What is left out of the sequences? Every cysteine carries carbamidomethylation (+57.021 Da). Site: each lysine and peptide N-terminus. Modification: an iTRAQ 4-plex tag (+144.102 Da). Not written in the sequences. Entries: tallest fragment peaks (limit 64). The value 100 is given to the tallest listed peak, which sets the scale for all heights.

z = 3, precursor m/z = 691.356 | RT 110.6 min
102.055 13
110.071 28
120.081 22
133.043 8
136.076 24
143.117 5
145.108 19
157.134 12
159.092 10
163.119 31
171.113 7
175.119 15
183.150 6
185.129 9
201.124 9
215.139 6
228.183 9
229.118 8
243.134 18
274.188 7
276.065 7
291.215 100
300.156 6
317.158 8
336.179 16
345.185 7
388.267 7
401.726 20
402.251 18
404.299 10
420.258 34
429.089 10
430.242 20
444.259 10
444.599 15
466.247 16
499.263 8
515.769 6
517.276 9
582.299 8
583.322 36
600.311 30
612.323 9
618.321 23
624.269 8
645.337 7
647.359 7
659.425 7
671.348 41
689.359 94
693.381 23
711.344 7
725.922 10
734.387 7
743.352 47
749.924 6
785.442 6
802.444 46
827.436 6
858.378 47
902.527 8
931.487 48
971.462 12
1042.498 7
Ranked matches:
#1 GDLSTALEVAIDCYEK 0.99
Intensity explained: 69%; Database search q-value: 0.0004; Taxon: Homo sapiens; Neutral mass: 2071.046 Da; Residues whose order the peaks leave open: G1-D2
Peaks accounted for: 291.215 y(1) +K, 420.258 y(2) +E, 583.322 y(3) +Y, 743.352 y(4) +C, 858.378 y(5) +D, 971.462 y(6) +I, 1042.498 y(7) +A, 317.158 b(2) +GD, 430.242 b(3) +L, 517.276 b(4) +S, 618.321 b(5) +T, 689.359 b(6) +A, 802.444 b(7) +L, 931.487 b(8) +E, 274.188 y(1)-NH3, 499.263 b(4)-H2O, 600.311 b(5)-H2O, 671.348 b(6)-H2O, 402.251 a(3), 143.117 internal VA-CO, 157.134 internal AL-CO, 171.113 internal VA, 185.129 internal AL, 201.124 internal LS, 215.139 internal LE-CO, 229.118 internal DL, 243.134 internal LE, 276.065 internal DC, 300.156 internal EVA, 102.055 E immonium, 133.043 C(cam) immonium, 136.076 Y immonium, 145.108 tag ion

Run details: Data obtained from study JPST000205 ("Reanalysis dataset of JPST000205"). The sample under study is from Homo sapiens. Digest: trypsin. Instrument for these spectra: LTQ Orbitrap Velos.